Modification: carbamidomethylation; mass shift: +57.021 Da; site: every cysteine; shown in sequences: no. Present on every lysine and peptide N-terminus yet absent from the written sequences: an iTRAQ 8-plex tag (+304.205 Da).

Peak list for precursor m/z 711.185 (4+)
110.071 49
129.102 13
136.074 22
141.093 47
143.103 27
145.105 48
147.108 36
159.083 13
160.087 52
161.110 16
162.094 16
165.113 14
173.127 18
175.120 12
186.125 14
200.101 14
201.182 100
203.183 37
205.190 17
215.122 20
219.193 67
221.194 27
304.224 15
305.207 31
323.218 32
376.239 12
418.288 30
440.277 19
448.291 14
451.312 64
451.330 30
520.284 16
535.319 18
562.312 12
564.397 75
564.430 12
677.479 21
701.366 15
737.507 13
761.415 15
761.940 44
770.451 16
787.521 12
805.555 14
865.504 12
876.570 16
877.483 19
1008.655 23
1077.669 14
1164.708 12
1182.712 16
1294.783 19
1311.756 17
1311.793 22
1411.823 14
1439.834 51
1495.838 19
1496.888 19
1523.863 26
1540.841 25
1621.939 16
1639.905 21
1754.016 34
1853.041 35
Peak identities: 451.312 (y1 +K) | 564.397 (y2 +L) | 677.479 (y3 +I) | 876.570 (y5 +AQ) | 737.507 (b1 +K) | 448.291 (b3²⁺ +TG) | 1008.655 (b4 +L) | 1182.712 (b6 +SS) | 1311.756 (b7 +E) | 1439.834 (b8 +Q) | 1540.841 (b9 +T) | 877.483 (b11²⁺ +VN) | 1853.041 (b12 +V) | 787.521 (y4-H2O) | 865.504 (y13-NH3²⁺) | 1077.669 (b5-H2O) | 1164.708 (b6-H2O) | 761.940 (b9-H2O²⁺) | 1621.939 (b10-H2O) | 1411.823 (a8) | 305.207 (intact tag)
Potential peptides: {"KTGLSSEQTVNVLAQILK": 0.99}
Mods: only the fixed ones; Chemical formula: C105[13C]21H221N32[15N]3O37; Monoisotopic mass: 2840.7103 Da; Bond coverage: 13 of 17; Species: Mus musculus; Observed mass: 2840.711 Da

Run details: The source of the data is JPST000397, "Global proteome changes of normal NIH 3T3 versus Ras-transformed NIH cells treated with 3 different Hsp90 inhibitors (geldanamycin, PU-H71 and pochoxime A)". Biological source: Mus musculus. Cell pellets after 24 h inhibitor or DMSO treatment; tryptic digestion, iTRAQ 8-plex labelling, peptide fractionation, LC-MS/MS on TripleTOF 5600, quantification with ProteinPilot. Sample details: material: cultured fibroblast cells; time: 24 h treatment; medium: DMEM with 10% fetal bovine serum; mixed in run: normal NIH-3T3 and Ras-transformed NIH-3T3 cells treated with vehicle (DMSO), geldanamycin, PU-H71 or pochoxime A. Digested with trypsin. Instrument: TripleTOF 5600.